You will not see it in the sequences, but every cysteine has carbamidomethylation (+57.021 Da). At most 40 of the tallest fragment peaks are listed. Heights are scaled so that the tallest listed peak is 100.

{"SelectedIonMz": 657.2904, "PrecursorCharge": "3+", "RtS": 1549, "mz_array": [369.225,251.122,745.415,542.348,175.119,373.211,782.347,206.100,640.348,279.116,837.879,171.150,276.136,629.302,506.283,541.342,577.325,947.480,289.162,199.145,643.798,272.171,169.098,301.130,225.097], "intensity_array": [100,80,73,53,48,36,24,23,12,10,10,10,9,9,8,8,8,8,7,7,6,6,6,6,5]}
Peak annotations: 175.119: y1 | 272.171: y2 | 369.225: y3 | 506.283: y4 | 577.325: y5 | 289.162: y5(2+) | 745.415: y7 | 373.211: y7(2+) | 947.480: y9 | 643.798: y12(2+) | 782.347: y14(2+) | 279.116: b2 | 837.879: y15-NH3(2+) | 251.122: a2 | 169.098: PA internal | 225.097: SH internal | 276.136: FQ internal
Plausible peptides:
* MFQNYDSHSDPAAHPPR (0.99)
Modified residues: none | Chemical formula: C85H120N26O27S | Mass error: -2.2 ppm | Explained intensity: 78% | Backbone bonds with an ion: 10 of 16 | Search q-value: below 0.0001 | Source protein: Peptidase M24 (Pden_2193, A1B441) | Location: 1-17 | Protein's organism: Paracoccus denitrificans | Residues the ladder does not order: M1-F2, N4-Y5, D6-H8, S9-D10, P11-A12

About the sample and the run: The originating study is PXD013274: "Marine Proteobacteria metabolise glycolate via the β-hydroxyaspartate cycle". The sample was prepared from Paracoccus denitrificans PD1222. The protease used was trypsin. Instrument of acquisition: Q Exactive.